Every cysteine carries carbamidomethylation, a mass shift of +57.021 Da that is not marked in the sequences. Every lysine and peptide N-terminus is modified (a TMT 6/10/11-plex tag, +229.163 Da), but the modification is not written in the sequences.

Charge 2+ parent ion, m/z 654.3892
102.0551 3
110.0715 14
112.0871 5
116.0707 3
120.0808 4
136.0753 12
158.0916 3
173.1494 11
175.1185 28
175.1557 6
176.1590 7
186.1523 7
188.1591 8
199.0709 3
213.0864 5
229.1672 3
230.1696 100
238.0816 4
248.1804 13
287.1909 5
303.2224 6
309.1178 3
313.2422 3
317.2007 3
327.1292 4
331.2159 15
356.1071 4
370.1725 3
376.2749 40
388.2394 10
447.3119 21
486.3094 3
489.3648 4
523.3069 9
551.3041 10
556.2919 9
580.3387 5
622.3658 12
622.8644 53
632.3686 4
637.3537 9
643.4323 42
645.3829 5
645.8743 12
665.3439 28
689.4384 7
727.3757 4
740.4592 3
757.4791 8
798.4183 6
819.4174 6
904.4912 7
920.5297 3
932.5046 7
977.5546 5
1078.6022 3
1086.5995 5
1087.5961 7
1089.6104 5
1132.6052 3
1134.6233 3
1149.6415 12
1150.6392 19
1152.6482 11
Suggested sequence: TGYNPGLK, probability 99%
PTMs: only the fixed ones
Chemical formula: C54[13C]8H100N12[15N]2O16
Matched intensity: 48%
Cleavages seen: 6 of 7
Assignments:
376.2749,y(1)
489.3648,y(2)
643.4323,y(4)
757.4791,y(5)
920.5297,y(6)
977.5546,y(7)
331.2159,b(1)
388.2394,b(2)
551.3041,b(3)
665.3439,b(4)
819.4174,b(6)
932.5046,b(7)
740.4592,y(5)-NH3
303.2224,a(1)
523.3069,a(3)
637.3537,a(4)
645.3829,precursor-H2O++
645.8743,precursor-NH3++
136.0753,Imm-Y
230.1696,cleaved tag

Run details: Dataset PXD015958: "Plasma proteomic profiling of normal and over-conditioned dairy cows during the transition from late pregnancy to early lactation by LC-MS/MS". The sample comes from Bos taurus. Recorded for this sample: strain: Holstein; material: blood plasma. The peptides result from digestion with trypsin. The spectra were recorded on Q Exactive Plus.